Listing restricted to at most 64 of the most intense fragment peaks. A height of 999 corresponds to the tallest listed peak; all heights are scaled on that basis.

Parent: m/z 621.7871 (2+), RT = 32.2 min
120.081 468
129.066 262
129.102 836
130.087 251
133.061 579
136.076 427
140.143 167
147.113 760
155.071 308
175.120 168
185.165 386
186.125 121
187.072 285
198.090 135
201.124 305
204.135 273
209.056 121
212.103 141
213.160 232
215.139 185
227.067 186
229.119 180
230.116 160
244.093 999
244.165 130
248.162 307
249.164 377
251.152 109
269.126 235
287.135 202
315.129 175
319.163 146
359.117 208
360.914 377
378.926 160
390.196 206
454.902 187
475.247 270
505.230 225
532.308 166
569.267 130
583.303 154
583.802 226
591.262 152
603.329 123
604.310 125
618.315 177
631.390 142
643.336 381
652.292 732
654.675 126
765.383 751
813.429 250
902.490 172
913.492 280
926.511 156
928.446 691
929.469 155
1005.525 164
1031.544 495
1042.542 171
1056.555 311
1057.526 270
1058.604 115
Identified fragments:
  147.113 y1 +K
  204.135 y2 +G
  319.163 y3 +D
  390.196 y4 +A
  505.230 y5 +D
  652.292 y6 +F
  765.383 y7 +L
  928.446 y8 +Y
  187.072 b2 +AD
  244.093 b3 +G
  315.129 b4 +A
  129.102 y1-H2O
  130.087 y1-NH3
  186.125 y2-H2O
  287.135 a4
  120.081 imm(F)
  136.076 imm(Y)
Possible sequences:
1. ADGAYLFDADGK | high, 99%
Elemental formula: C55H79N13O20
Monoisotopic mass: 1241.5564 Da
Mass error: +2.6 ppm
Intensity explained: 42%
Bond coverage: 10 of 11
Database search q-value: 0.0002
Measured neutral mass: 1241.560 Da

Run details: Proteolysis was carried out with trypsin. Instrument: LTQ Orbitrap Elite, HCD.